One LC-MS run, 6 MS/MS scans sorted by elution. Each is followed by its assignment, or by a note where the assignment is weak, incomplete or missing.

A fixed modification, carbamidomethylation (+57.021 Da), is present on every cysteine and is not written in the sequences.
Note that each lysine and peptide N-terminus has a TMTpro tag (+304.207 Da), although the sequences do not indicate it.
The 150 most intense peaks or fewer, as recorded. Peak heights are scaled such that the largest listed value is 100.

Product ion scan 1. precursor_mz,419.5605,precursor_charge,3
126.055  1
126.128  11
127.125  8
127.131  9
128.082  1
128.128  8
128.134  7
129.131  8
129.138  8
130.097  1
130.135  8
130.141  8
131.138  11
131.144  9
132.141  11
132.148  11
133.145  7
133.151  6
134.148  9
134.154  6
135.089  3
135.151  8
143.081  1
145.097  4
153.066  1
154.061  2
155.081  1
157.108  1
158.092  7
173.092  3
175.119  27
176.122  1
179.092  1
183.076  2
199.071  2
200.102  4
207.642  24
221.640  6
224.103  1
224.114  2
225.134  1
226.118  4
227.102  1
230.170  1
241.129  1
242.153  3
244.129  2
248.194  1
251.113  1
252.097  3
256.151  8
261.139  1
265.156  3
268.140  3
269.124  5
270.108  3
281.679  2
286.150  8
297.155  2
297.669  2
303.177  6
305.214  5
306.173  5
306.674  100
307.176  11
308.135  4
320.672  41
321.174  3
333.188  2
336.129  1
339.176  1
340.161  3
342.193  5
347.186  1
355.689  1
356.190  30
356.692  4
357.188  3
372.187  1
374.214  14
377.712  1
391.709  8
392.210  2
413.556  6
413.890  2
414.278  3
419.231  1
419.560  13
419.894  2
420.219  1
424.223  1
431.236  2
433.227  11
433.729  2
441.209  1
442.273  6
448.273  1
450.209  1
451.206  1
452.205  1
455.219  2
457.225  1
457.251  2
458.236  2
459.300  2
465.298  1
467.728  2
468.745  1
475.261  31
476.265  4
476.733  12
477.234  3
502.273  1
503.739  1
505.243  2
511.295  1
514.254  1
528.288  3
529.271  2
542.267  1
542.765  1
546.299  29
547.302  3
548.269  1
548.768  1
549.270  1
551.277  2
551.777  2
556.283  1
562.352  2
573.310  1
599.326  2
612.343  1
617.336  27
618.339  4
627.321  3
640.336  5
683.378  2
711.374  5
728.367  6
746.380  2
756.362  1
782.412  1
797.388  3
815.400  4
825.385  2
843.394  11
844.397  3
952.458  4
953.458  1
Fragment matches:
- y1+ +R, 175.119
- y2+ +Q, 303.177
- y3+ +A, 374.214
- y4+ +T, 475.261
- y5+ +A, 546.299
- y6+ +A, 617.336
- y7+ +E, 746.380
- y8+ +S[-18.0106], 815.400
- b1+ +H, 442.273
- b1++, 221.640
- b2+ +S[-18.0106], 511.295
- b2++, 256.151
- b3+ +E, 640.336
- b3++, 320.672
- b4+ +A, 711.374
- b4++, 356.190
- b5+ +A, 782.412
- b5++, 391.709
- y1-H2O+, 157.108
- y1-NH3+, 158.092
- y2-NH3+, 286.150
- y3-NH3+, 357.188
- y4-H2O+, 457.251
- y4-NH3+, 458.236
- y5-H2O+, 528.288
- y5-NH3+, 529.271
- y6-H2O+, 599.326
- y7-H2O+, 728.367
- y8-H2O+, 797.388
- b4-H2O++, 347.186
- b6-H2O++, 433.227
- b7-H2O++, 468.745
- a1+, 414.278
- a3+, 612.343
- a4+, 683.378
- precursor-H2O+++, 413.556
- precursor+++, 419.560
- internal-AA, 143.081
- internal-AT-CO, 145.097
- internal-AT-H2O, 155.081
- internal-AT, 173.092
- internal-S[-18.0106]E, 199.071
- internal-AQ, 200.102
- internal-AAT-H2O, 226.118
- internal-AAT, 244.129
- internal-S[-18.0106]EA-H2O, 252.097
- internal-S[-18.0106]EA, 270.108
- internal-ATAQ, 372.187
- cleaved tag, 305.214
- reporter ion, 126.128
- reporter ion, 127.125
- reporter ion, 127.131
- reporter ion, 128.128
- reporter ion, 128.134
- reporter ion, 129.131
- reporter ion, 129.138
- reporter ion, 130.135
- reporter ion, 130.141
- reporter ion, 131.138
- reporter ion, 131.144
- reporter ion, 132.141
- reporter ion, 132.148
- reporter ion, 133.145
- reporter ion, 133.151
- reporter ion, 134.148
- reporter ion, 134.154
- reporter ion, 135.151
- y1+ 13C, 176.122
- b3++ 13C, 321.174
- b4++ 13C, 356.692
- b5++ 13C, 392.210
- precursor-H2O+++ 13C, 413.890
- precursor+++ 13C, 419.894
- b6-H2O++ 13C, 433.729
- y4+ 13C, 476.265
- y5+ 13C, 547.302
- y6+ 13C, 618.339
Peptide call: HS[-18.0106]EAATAQR
Confidence in the match: probable
Precursor mass error: +0.2 ppm | Backbone bonds with an ion: 8 of 8 | Order not shown by the fragments: none

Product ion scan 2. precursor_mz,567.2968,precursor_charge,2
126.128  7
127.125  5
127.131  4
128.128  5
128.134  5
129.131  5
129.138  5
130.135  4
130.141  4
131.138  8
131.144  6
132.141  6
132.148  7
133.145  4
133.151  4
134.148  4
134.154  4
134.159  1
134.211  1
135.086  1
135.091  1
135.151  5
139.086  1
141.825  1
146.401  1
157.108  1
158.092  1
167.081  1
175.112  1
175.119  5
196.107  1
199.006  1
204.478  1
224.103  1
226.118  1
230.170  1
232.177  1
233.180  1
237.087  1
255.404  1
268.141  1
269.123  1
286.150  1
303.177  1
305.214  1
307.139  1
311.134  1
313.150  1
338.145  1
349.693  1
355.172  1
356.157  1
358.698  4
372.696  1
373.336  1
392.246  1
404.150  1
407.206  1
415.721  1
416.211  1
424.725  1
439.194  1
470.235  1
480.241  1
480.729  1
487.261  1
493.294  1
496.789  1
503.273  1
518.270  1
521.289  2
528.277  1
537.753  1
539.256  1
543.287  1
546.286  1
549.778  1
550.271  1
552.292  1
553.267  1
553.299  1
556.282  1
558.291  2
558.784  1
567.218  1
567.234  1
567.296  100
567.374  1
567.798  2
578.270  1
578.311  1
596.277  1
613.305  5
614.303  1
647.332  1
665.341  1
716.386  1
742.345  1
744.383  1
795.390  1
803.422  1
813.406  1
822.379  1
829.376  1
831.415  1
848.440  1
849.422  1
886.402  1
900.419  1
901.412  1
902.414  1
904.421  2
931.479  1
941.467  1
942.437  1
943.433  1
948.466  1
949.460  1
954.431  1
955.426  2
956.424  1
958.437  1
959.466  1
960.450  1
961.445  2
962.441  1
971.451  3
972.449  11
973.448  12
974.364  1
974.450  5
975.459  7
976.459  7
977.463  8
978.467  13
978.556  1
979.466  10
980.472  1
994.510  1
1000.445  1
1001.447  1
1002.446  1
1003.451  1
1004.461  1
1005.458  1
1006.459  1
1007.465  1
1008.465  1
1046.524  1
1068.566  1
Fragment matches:
- y1+ +R, 175.119
- y2+ +Q, 303.177
- y4+ +PS, 487.261
- y5+ +S[-18.0106], 556.282
- y6+ +G, 613.305
- y7+ +E, 742.345
- b1+ +S, 392.246
- b2+ +E, 521.289
- b3+ +G, 578.311
- b4+ +S[-18.0106], 647.332
- b5+ +P, 744.383
- b6+ +S, 831.415
- b7+ +Q, 959.466
- y1-H2O+, 157.108
- y1-NH3+, 158.092
- y2-NH3+, 286.150
- y4-NH3+, 470.235
- y5-NH3+, 539.256
- y6-NH3+, 596.277
- b2-H2O+, 503.273
- b6-H2O+, 813.406
- b7-H2O+, 941.467
- a2+, 493.294
- a5+, 716.386
- a6+, 803.422
- a7+, 931.479
- precursor-H2O++, 558.291
- precursor-NH3++, 558.784
- precursor++, 567.296
- internal-GS[-18.0106]P, 224.103
- internal-GS[-18.0106]PS, 311.134
- internal-PSQ, 313.150
- cleaved tag, 305.214
- reporter ion, 126.128
- reporter ion, 127.125
- reporter ion, 127.131
- reporter ion, 128.128
- reporter ion, 128.134
- reporter ion, 129.131
- reporter ion, 129.138
- reporter ion, 130.135
- reporter ion, 130.141
- reporter ion, 131.138
- reporter ion, 131.144
- reporter ion, 132.141
- reporter ion, 132.148
- reporter ion, 133.145
- reporter ion, 133.151
- reporter ion, 134.148
- reporter ion, 134.154
- reporter ion, 134.159
- reporter ion, 135.151
- precursor++ 13C, 567.798
- y6+ 13C, 614.303
Peptide call: SEGS[-18.0106]PSQR
Confidence in the match: likely
Other contenders: SEGSPS[-18.0106]QR, unlikely
These differ only in where the modification sits.

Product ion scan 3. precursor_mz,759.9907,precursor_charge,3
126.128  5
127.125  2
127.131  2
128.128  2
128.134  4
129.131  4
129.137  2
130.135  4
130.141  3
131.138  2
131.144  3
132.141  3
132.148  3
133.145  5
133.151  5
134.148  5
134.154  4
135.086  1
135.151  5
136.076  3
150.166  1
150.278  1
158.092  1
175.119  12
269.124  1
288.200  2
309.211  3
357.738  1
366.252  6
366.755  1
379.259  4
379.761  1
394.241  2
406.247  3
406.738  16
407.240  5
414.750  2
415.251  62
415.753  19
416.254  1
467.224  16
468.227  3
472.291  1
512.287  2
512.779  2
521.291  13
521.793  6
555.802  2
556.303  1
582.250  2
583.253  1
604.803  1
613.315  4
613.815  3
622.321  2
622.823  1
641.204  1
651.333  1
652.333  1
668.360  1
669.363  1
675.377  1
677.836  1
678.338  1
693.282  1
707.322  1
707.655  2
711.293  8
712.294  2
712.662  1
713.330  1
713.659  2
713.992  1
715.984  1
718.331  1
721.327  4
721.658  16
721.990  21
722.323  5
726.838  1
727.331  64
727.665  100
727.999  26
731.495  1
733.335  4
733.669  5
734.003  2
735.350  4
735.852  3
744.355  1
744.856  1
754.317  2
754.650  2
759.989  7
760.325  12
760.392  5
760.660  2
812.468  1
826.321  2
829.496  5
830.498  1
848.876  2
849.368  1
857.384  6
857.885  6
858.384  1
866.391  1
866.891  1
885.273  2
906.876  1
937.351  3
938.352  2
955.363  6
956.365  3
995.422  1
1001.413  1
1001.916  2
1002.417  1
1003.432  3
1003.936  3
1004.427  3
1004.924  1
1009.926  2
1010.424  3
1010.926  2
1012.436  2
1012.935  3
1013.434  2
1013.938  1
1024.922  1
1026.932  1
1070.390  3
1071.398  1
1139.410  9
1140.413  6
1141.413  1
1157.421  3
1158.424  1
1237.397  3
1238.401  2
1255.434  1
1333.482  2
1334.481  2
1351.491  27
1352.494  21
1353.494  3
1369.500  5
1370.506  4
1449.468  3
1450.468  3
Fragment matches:
- y1+ +R, 175.119
- y3+ +YE, 467.224
- y4+ +D, 582.250
- y5+ +E, 711.293
- y6+ +D, 826.321
- y7+ +E, 955.363
- y8+ +D, 1070.390
- y9+ +S[+79.9663], 1237.397
- y11+ +PD, 1449.468
- b2++ +RR, 309.211
- b3++ +P, 357.738
- b4+ +D, 829.496
- b4++, 415.251
- b6++ +PD, 521.291
- y1-NH3+, 158.092
- y5-H2O+, 693.282
- y7-H2O+, 937.351
- y9-H3PO4+, 1139.410
- y11-H3PO4+, 1351.491
- b4-NH3+, 812.468
- b4-H2O++, 406.247
- b4-NH3++, 406.738
- b6-H2O++, 512.287
- b6-NH3++, 512.779
- b7-H3PO4++, 555.802
- b8-H3PO4++, 613.315
- b9-H3PO4++, 677.836
- b10-H3PO4++, 735.350
- b12-H3PO4++, 857.384
- b14-H3PO4++, 1003.432
- precursor-H3PO4+++, 727.331
- precursor-NH3+++, 754.317
- precursor+++, 759.989
- immonium Y, 136.076
- reporter ion, 126.128
- reporter ion, 127.125
- reporter ion, 127.131
- reporter ion, 128.128
- reporter ion, 128.134
- reporter ion, 129.131
- reporter ion, 129.137
- reporter ion, 130.135
- reporter ion, 130.141
- reporter ion, 131.138
- reporter ion, 131.144
- reporter ion, 132.141
- reporter ion, 132.148
- reporter ion, 133.145
- reporter ion, 133.151
- reporter ion, 134.148
- reporter ion, 134.154
- reporter ion, 135.151
- b4-NH3++ 13C, 407.240
- b4++ 13C, 415.753
- b4++ 13C2, 416.254
- y3+ 13C, 468.227
- b6++ 13C, 521.793
- b7-H3PO4++ 13C, 556.303
- y4+ 13C, 583.253
- b8-H3PO4++ 13C, 613.815
- b9-H3PO4++ 13C, 678.338
- y5+ 13C, 712.294
- precursor-H3PO4+++ 13C, 727.665
- precursor-H3PO4+++ 13C2, 727.999
- b10-H3PO4++ 13C, 735.852
- precursor-NH3+++ 13C, 754.650
- precursor+++ 13C, 760.325
- precursor+++ 13C2, 760.660
- b4+ 13C, 830.498
- b12-H3PO4++ 13C, 857.885
- b12-H3PO4++ 13C2, 858.384
- y7-H2O+ 13C, 938.352
- y7+ 13C, 956.365
- b14-H3PO4++ 13C, 1003.936
- y8+ 13C, 1071.398
- y9-H3PO4+ 13C, 1140.413
- y9-H3PO4+ 13C2, 1141.413
- y9+ 13C, 1238.401
- y11-H3PO4+ 13C, 1352.494
- y11-H3PO4+ 13C2, 1353.494
- y11+ 13C, 1450.468
Peptide call: RRPDPDS[+79.9663]DEDEDYER
Confidence in the match: confident
Precursor mass error: -0.2 ppm | Backbone bonds with an ion: 11 of 14 | Order not shown by the fragments: R1-R2, P5-D6, Y13-E14

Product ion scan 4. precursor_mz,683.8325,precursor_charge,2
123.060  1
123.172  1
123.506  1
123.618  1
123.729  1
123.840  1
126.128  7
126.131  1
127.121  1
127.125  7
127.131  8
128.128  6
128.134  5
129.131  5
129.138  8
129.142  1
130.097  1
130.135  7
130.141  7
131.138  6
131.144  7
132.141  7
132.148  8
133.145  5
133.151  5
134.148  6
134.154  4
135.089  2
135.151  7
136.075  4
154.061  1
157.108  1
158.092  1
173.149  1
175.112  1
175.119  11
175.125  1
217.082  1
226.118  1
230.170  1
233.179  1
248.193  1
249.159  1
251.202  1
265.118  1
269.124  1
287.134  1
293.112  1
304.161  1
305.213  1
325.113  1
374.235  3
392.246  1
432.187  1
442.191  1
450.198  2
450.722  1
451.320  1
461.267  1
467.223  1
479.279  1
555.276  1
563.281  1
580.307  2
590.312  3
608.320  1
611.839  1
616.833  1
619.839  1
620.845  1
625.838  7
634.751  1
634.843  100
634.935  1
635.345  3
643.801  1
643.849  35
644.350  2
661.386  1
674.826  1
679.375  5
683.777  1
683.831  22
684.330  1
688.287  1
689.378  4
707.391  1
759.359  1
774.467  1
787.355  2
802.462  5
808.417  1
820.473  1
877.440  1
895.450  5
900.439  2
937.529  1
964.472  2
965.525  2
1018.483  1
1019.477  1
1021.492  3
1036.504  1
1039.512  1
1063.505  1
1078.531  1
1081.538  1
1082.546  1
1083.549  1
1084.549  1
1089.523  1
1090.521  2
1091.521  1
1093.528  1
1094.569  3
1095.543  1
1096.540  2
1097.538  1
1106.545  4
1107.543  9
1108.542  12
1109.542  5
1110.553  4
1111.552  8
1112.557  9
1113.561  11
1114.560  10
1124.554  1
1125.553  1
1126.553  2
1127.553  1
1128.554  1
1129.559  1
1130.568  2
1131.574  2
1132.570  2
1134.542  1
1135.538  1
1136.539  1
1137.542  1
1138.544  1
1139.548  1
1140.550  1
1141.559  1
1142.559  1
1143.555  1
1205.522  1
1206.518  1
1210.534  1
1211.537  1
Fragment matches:
- y1+ +R, 175.119
- y2+ +E, 304.161
- y3+ +Y, 467.223
- y4+ +L, 580.307
- y5+ +V, 679.375
- y6+ +E, 808.417
- y7+ +S, 895.450
- b3+ +S[+79.9663]SE, 688.287
- b4+ +V, 787.355
- b5+ +L, 900.439
- b6+ +Y, 1063.505
- y1-H2O+, 157.108
- y1-NH3+, 158.092
- y2-NH3+, 287.134
- y3-NH3+, 450.198
- y4-NH3+, 563.281
- y7-H2O+, 877.440
- b2-H3PO4+, 461.267
- b3-H3PO4+, 590.312
- b4-H3PO4+, 689.378
- b5-H3PO4+, 802.462
- b6-H3PO4+, 965.525
- b7-H3PO4+, 1094.569
- a4+, 759.359
- precursor-H3PO4++, 634.843
- precursor-H2O++, 674.826
- precursor++, 683.831
- internal-SE, 217.082
- internal-YE-CO, 265.118
- internal-YE, 293.112
- immonium Y, 136.075
- cleaved tag, 305.213
- reporter ion, 126.128
- reporter ion, 126.131
- reporter ion, 127.121
- reporter ion, 127.125
- reporter ion, 127.131
- reporter ion, 128.128
- reporter ion, 128.134
- reporter ion, 129.131
- reporter ion, 129.138
- reporter ion, 129.142
- reporter ion, 130.135
- reporter ion, 130.141
- reporter ion, 131.138
- reporter ion, 131.144
- reporter ion, 132.141
- reporter ion, 132.148
- reporter ion, 133.145
- reporter ion, 133.151
- reporter ion, 134.148
- reporter ion, 134.154
- reporter ion, 135.151
- precursor-H3PO4++ 13C, 635.345
- precursor++ 13C, 684.330
Peptide call: S[+79.9663]SEVLYER
Confidence in the match: confident
Precursor mass error: +0.2 ppm | Backbone bonds with an ion: 7 of 7 | Order not shown by the fragments: none

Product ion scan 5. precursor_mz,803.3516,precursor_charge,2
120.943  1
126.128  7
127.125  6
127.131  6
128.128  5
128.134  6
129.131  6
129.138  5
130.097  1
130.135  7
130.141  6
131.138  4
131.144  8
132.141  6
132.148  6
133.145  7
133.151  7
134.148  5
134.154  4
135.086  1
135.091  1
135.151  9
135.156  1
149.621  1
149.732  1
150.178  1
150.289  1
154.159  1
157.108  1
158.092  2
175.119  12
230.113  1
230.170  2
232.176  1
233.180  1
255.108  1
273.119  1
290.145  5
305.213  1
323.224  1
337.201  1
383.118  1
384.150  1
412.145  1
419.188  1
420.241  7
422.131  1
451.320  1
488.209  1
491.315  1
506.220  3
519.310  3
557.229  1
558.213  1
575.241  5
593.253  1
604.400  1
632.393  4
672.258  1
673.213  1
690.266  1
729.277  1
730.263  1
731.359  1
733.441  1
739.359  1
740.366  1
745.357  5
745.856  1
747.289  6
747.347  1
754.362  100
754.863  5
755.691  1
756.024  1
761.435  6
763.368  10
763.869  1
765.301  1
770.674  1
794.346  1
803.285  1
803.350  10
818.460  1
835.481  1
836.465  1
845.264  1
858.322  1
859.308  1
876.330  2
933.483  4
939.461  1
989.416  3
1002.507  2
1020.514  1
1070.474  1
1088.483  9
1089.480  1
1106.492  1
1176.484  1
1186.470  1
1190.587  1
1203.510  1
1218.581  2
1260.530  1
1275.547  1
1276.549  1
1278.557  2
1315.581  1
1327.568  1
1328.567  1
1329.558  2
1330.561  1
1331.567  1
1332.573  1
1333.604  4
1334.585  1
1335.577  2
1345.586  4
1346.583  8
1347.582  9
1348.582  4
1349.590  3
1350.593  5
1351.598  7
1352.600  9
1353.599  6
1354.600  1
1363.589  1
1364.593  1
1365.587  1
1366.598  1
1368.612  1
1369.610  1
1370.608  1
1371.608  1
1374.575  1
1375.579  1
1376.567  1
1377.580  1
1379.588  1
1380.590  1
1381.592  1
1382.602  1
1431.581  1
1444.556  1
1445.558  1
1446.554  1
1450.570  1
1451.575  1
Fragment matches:
- y1+ +R, 175.119
- y2+ +D, 290.145
- y3+ +E, 419.188
- y4+ +S, 506.220
- y5+ +S[+79.9663], 673.213
- y7+ +GD, 845.264
- y10+ +VLE, 1186.470
- b1+ +D, 420.241
- b2+ +V, 519.310
- b3+ +L, 632.393
- b4+ +E, 761.435
- b5+ +G, 818.460
- b6+ +D, 933.483
- b10+, 1431.581
- y1-H2O+, 157.108
- y1-NH3+, 158.092
- y2-NH3+, 273.119
- y4-H2O+, 488.209
- y5-H3PO4+, 575.241
- y6-H3PO4+, 690.266
- y7-H3PO4+, 747.289
- y8-H3PO4+, 876.330
- y9-H3PO4+, 989.416
- y10-H3PO4+, 1088.483
- b7-H3PO4+, 1002.507
- b9-H3PO4+, 1218.581
- b10-H3PO4+, 1333.604
- a2+, 491.315
- a3+, 604.400
- a4+, 733.441
- precursor-H3PO4++, 754.362
- precursor-H2O++, 794.346
- precursor++, 803.350
- cleaved tag, 305.213
- reporter ion, 126.128
- reporter ion, 127.125
- reporter ion, 127.131
- reporter ion, 128.128
- reporter ion, 128.134
- reporter ion, 129.131
- reporter ion, 129.138
- reporter ion, 130.135
- reporter ion, 130.141
- reporter ion, 131.138
- reporter ion, 131.144
- reporter ion, 132.141
- reporter ion, 132.148
- reporter ion, 133.145
- reporter ion, 133.151
- reporter ion, 134.148
- reporter ion, 134.154
- reporter ion, 135.151
- reporter ion, 135.156
- precursor-H3PO4++ 13C, 754.863
- y10-H3PO4+ 13C, 1089.480
Peptide call: DVLEGDS[+79.9663]SEDR
Confidence in the match: confident
Precursor mass error: -0.3 ppm | Backbone bonds with an ion: 10 of 10 | Order not shown by the fragments: none

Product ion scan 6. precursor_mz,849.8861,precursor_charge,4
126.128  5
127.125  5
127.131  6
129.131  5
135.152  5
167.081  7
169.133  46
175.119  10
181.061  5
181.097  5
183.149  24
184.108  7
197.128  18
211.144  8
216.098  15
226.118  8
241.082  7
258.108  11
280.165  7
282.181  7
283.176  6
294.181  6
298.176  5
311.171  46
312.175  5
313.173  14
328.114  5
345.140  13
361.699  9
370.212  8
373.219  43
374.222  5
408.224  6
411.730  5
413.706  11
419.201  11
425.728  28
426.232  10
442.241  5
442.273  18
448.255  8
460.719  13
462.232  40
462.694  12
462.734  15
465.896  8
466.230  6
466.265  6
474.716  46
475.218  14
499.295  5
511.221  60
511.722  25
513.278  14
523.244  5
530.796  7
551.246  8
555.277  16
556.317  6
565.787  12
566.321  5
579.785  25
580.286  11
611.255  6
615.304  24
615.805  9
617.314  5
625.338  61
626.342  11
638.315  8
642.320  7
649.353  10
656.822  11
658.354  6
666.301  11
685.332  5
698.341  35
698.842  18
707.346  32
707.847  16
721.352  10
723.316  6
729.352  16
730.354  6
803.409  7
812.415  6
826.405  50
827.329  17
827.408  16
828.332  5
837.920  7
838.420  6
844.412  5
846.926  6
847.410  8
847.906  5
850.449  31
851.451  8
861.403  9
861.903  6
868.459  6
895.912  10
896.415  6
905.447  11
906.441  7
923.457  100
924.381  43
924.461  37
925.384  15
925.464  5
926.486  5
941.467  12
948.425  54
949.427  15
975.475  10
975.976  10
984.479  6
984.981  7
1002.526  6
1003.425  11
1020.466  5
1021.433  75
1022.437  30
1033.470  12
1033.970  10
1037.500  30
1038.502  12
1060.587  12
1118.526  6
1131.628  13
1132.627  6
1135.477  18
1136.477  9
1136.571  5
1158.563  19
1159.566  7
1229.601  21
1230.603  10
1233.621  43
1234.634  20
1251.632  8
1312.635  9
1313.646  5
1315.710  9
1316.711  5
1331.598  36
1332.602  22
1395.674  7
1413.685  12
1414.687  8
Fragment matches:
- y1+ +R, 175.119
- y3+ +PT, 373.219
- y5+ +AS[+79.9663], 611.255
- y7+ +SE, 827.329
- y8+ +P, 924.381
- y8++, 462.694
- y9+ +P, 1021.433
- y9++, 511.221
- y10+ +N, 1135.477
- y12+ +PV, 1331.598
- y12++, 666.301
- b1+ +H, 442.273
- b2+ +G, 499.295
- b3+ +G, 556.317
- b4+ +S[+79.9663], 723.316
- b6+ +PQ, 948.425
- b6++, 474.716
- b7++ +P, 523.244
- b8+ +L, 1158.563
- b8++, 579.785
- b9+ +A, 1229.601
- b9++, 615.304
- b13++, 861.403
- b16++ +SQE, 1033.470
- y4-H3PO4+, 442.241
- y5-H3PO4+, 513.278
- y6-H3PO4+, 642.320
- y7-H3PO4+, 729.352
- y8-H3PO4+, 826.405
- y8-H3PO4++, 413.706
- y9-H3PO4+, 923.457
- y9-H2O+, 1003.425
- y9-H3PO4++, 462.232
- y10-H3PO4+, 1037.500
- y11-H3PO4+, 1136.571
- y12-H3PO4+, 1233.621
- y12-H3PO4++, 617.314
- b4-H3PO4+, 625.338
- b4-H3PO4++, 313.173
- b5-H3PO4++, 361.699
- b6-H3PO4++, 425.728
- b8-H3PO4+, 1060.587
- b8-H3PO4++, 530.796
- b9-H3PO4+, 1131.628
- b10-H3PO4+, 1312.635
- b10-H3PO4++, 656.822
- b11-H3PO4+, 1413.685
- b11-H3PO4++, 707.346
- b13-H3PO4++, 812.415
- b14-H2O++, 895.912
- b16-H3PO4++, 984.479
- internal-PV-CO, 169.133
- internal-PL-CO, 183.149
- internal-PV, 197.128
- internal-PL, 211.144
- internal-SQ, 216.098
- internal-PQ, 226.118
- internal-QE, 258.108
- internal-PLS-H2O, 280.165
- internal-PLA, 282.181
- internal-PLS, 298.176
- internal-PVN, 311.171
- internal-SQE, 345.140
- internal-PVNP, 408.224
- internal-PLSQ, 426.232
- internal-PLSQE, 555.277
- reporter ion, 126.128
- reporter ion, 127.125
- reporter ion, 127.131
- reporter ion, 129.131
- reporter ion, 135.152
- internal-PVN 13C, 312.175
- y3+ 13C, 374.222
- y9-H3PO4++ 13C, 462.734
- b6++ 13C, 475.218
- y9++ 13C, 511.722
- b8++ 13C, 580.286
- b9++ 13C, 615.805
- b4-H3PO4+ 13C, 626.342
- b11-H3PO4++ 13C, 707.847
- y7-H3PO4+ 13C, 730.354
- y8-H3PO4+ 13C, 827.408
- y7+ 13C, 828.332
- b13++ 13C, 861.903
- b14-H2O++ 13C, 896.415
- y9-H3PO4+ 13C, 924.461
- y8+ 13C, 925.384
- y9-H3PO4+ 13C2, 925.464
- b6+ 13C, 949.427
- b16-H3PO4++ 13C, 984.981
- y9+ 13C, 1022.437
- b16++ 13C, 1033.970
- y10-H3PO4+ 13C, 1038.502
- b9-H3PO4+ 13C, 1132.627
- y10+ 13C, 1136.477
- b8+ 13C, 1159.566
- b9+ 13C, 1230.603
- y12-H3PO4+ 13C, 1234.634
- b10-H3PO4+ 13C, 1313.646
- y12+ 13C, 1332.602
- b11-H3PO4+ 13C, 1414.687
Peptide call: HGGS[+79.9663]PQPLAT[+79.9663]TPLSQEPVNPPSEAS[+79.9663]PTR
Confidence in the match: possible
Other contenders: HGGS[+79.9663]PQPLATT[+79.9663]PLSQEPVNPPSEAS[+79.9663]PTR, possible
These differ only in where the modification sits.

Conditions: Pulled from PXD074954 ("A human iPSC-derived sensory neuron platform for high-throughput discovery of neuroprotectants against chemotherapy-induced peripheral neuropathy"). Biological source: Homo sapiens. The study builds a human iPSC-derived sensory neuron model of paclitaxel-induced axon degeneration and screens kinase inhibitors for neuroprotection, identifying STE20 kinases (MAP4K4, MINK1, TNIK) as targets. This dataset holds the 24 high-pH reversed-phase fractions of one TMTpro 18plex phosphoproteome multiplex, in which the compared conditions are mixed within each run. Peptides were generated by digestion with trypsin. The instrument was Orbitrap Ascend, and the fragmentation method was HCD.